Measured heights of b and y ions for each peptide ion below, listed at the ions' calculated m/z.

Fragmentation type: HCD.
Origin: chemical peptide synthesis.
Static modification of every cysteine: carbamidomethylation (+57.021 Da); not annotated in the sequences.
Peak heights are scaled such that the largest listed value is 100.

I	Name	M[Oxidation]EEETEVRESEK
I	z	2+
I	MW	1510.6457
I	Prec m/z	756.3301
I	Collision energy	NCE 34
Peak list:
147.113,34 = y1
276.155,5 = y2
277.085,59 = b2
363.187,14 = y3
406.128,47 = b3
489.249,7 = y8(2+)
492.230,8 = y4
535.170,9 = b4
553.770,10 = y9(2+)
618.291,29 = y10(2+)
636.218,3 = b5
648.331,38 = y5
682.812,12 = y11(2+)
747.400,48 = y6
876.442,48 = y7
977.490,100 = y8
1106.532,79 = y9
1235.575,93 = y10
1364.618,25 = y11
1365.547,10 = b11

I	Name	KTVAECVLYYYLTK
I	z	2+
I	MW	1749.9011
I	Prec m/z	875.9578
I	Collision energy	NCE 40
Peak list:
147.113,51 = y1
230.150,45 = b2
248.160,100 = y2
329.218,8 = b3
361.245,39 = y3
400.255,7 = b4
451.244,1 = b8(2+)
482.263,4 = y7(2+)
524.308,40 = y4
529.298,13 = b5
687.371,26 = y5
689.329,16 = b6
788.397,29 = b7
850.435,18 = y6
901.481,35 = b8
963.519,11 = y7
1062.587,2 = y8
1064.544,30 = b9
1222.618,2 = y9
1227.608,13 = b10
1351.660,1 = y10
1422.697,2 = y11

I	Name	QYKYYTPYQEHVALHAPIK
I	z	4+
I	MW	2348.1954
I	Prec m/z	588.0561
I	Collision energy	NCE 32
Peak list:
147.113,23 = y1
260.197,3 = y2
283.176,5 = y5(2+)
292.129,7 = b2
339.719,1 = y6(2+)
357.250,48 = y3
424.203,5 = b6(2+)
424.771,4 = y8(2+)
428.287,26 = y4
493.301,11 = y9(2+)
501.609,39 = y13(3+)
535.291,6 = y14(3+)
557.822,2 = y10(2+)
565.346,12 = y5
583.287,9 = b4
621.851,13 = y11(2+)
678.430,8 = y6
703.383,27 = y12(2+)
746.351,8 = b5
749.467,31 = y7
751.909,100 = y13(2+)
802.433,11 = y14(2+)
847.398,6 = b6
848.535,13 = y8
965.497,3 = y16(2+)
985.594,9 = y9
1114.637,6 = y10

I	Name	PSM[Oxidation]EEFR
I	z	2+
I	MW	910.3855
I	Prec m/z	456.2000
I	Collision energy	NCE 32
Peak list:
175.119,15 = y1
185.092,26 = b2
322.187,45 = y2
332.127,2 = b3
364.158,3 = y5(2+)
407.674,5 = y6(2+)
451.230,18 = y3
461.170,3 = b4
580.273,40 = y4
590.213,3 = b5
727.308,32 = y5
737.281,1 = b6
814.340,100 = y6

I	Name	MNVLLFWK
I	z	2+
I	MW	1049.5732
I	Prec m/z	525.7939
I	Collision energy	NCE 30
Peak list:
147.113,15 = y1
246.091,100 = b2
333.192,53 = y2
345.159,33 = b3
458.243,5 = b4
480.261,44 = y3
571.327,1 = b5
593.345,57 = y4
706.429,67 = y5
718.396,1 = b6
805.497,50 = y6
919.540,41 = y7

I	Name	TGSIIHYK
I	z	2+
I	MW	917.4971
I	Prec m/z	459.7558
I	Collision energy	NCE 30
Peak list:
147.113,24 = y1
159.076,84 = b2
246.108,36 = b3
310.176,57 = y2
337.205,7 = y5(2+)
359.193,9 = b4
380.721,24 = y6(2+)
409.232,31 = y7(2+)
447.235,85 = y3
472.277,2 = b5
560.319,94 = y4
609.336,11 = b6
673.403,45 = y5
760.435,100 = y6
772.399,5 = b7
817.457,85 = y7

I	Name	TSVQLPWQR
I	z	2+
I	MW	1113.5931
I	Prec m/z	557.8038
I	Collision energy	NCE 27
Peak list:
175.119,5 = y1
189.087,12 = b2
288.155,4 = b3
293.658,3 = y4(2+)
303.178,2 = y2
350.200,1 = y5(2+)
414.230,3 = y6(2+)
416.214,13 = b4
463.764,6 = y7(2+)
489.257,3 = y3
507.280,1 = y8(2+)
529.298,9 = b5
586.310,100 = y4
626.351,1 = b6
699.394,42 = y5
812.430,1 = b7
827.452,43 = y6
926.521,12 = y7
940.489,1 = b8
1013.553,2 = y8

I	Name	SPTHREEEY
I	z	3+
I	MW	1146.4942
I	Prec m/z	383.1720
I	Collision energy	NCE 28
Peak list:
182.081,78 = y1
185.092,12 = b2
286.140,3 = b3
290.154,2 = b5(2+)
354.675,9 = b6(2+)
419.196,74 = b7(2+)
423.199,3 = b4
431.688,6 = y6(2+)
482.212,7 = y7(2+)
483.717,100 = b8(2+)
530.738,19 = y8(2+)
725.310,2 = y5
837.385,8 = b7
862.369,6 = y6
963.417,4 = y7

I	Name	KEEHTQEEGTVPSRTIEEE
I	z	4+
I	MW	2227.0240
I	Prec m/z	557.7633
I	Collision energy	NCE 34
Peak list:
148.060,100 = y1
258.145,3 = b2
262.627,1 = b4(2+)
277.103,7 = y2
313.151,2 = b5(2+)
377.180,8 = b6(2+)
387.187,4 = b3
406.146,1 = y3
441.701,18 = b7(2+)
480.735,18 = y8(2+)
506.223,24 = b8(2+)
524.246,11 = b4
534.733,29 = b9(2+)
570.608,2 = b15(3+)
585.257,35 = b10(2+)
625.294,5 = b5
634.791,5 = b11(2+)
651.317,1 = b17(3+)
753.353,6 = b6
776.378,2 = y6
855.408,3 = b15(2+)
863.411,4 = y7
882.395,5 = b7
911.950,2 = b16(2+)
960.463,26 = y8
976.471,4 = b17(2+)
1011.438,4 = b8
1068.459,4 = b9
1169.507,5 = b10
1268.575,1 = b11

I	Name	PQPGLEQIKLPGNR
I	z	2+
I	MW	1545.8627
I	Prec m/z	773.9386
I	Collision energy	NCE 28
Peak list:
175.119,1 = y1
226.119,20 = b2
346.183,1 = y3
380.193,1 = b4
443.236,15 = y4
493.277,2 = b5
527.804,1 = y9(2+)
556.320,5 = y5
584.346,1 = y10(2+)
612.857,1 = y11(2+)
622.320,2 = b6
661.383,100 = y12(2+)
684.415,6 = y6
725.412,2 = y13(2+)
750.378,1 = b7
797.499,3 = y7
863.462,2 = b8
925.558,4 = y8
991.557,2 = b9
1054.600,4 = y9
1104.641,4 = b10
1167.684,1 = y10
1224.706,1 = y11
1321.759,27 = y12
1372.758,1 = b13

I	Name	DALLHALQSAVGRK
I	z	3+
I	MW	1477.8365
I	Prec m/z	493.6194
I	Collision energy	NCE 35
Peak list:
147.113,6 = y1
180.621,1 = y3(2+)
187.071,59 = b2
230.156,16 = y4(2+)
265.674,12 = y5(2+)
275.653,2 = b5(2+)
300.155,35 = b3
303.214,2 = y2
309.190,16 = y6(2+)
311.171,4 = b6(2+)
360.235,63 = y3
367.713,3 = b7(2+)
373.219,7 = y7(2+)
413.239,4 = b4
429.761,2 = y8(2+)
431.743,7 = b8(2+)
459.304,93 = y4
465.280,15 = y9(2+)
475.259,6 = b9(2+)
510.777,1 = b10(2+)
530.341,48 = y5
533.809,100 = y10(2+)
550.298,16 = b5
590.352,46 = y11(2+)
617.373,98 = y6
621.336,43 = b6
646.893,34 = y12(2+)
682.412,3 = y13(2+)
734.420,35 = b7
745.432,24 = y7
858.516,18 = y8
862.478,7 = b8
929.553,24 = y9
949.510,4 = b9
1020.547,1 = b10
1066.612,2 = y10

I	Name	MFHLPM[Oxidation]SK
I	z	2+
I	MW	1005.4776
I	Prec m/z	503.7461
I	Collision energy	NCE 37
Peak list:
147.113,18 = y1
234.145,27 = y2
279.116,2 = b2
313.660,1 = b5(2+)
364.692,31 = y6(2+)
381.180,10 = y3
416.175,56 = b3
438.226,4 = y7(2+)
478.233,100 = y4
529.259,7 = b4
591.317,27 = y5
626.312,1 = b5
728.376,7 = y6
875.444,2 = y7

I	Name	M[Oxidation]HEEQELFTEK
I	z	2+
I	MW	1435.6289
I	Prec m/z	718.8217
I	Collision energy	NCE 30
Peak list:
147.113,37 = y1
276.155,24 = y2
285.102,75 = b2
377.203,55 = y3
400.648,2 = b6(2+)
414.144,33 = b3
457.190,6 = b7(2+)
524.271,43 = y4
530.724,1 = b8(2+)
543.187,15 = b4
581.248,4 = b9(2+)
637.356,25 = y5
645.304,73 = y10(2+)
671.245,15 = b5
766.398,18 = y6
800.288,43 = b6
894.457,18 = y7
913.372,43 = b7
1023.499,50 = y8
1060.440,21 = b8
1152.542,100 = y9
1161.488,5 = b9
1289.601,12 = y10
1290.531,6 = b10

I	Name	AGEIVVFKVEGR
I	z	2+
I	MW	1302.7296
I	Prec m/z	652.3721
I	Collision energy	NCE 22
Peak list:
129.066,6 = b2
175.119,5 = y1
232.140,62 = y2
258.108,43 = b3
361.183,16 = y3
371.193,49 = b4
417.745,8 = y7(2+)
460.251,39 = y4
467.279,38 = y8(2+)
470.261,63 = b5
523.821,55 = y9(2+)
569.329,47 = b6
588.343,64 = y10(2+)
588.346,64 = y5
616.854,12 = y11(2+)
716.398,17 = b7
735.415,100 = y6
834.483,98 = y7
844.493,9 = b8
933.552,56 = y8
943.561,9 = b9
1046.636,5 = y9
1072.604,30 = b10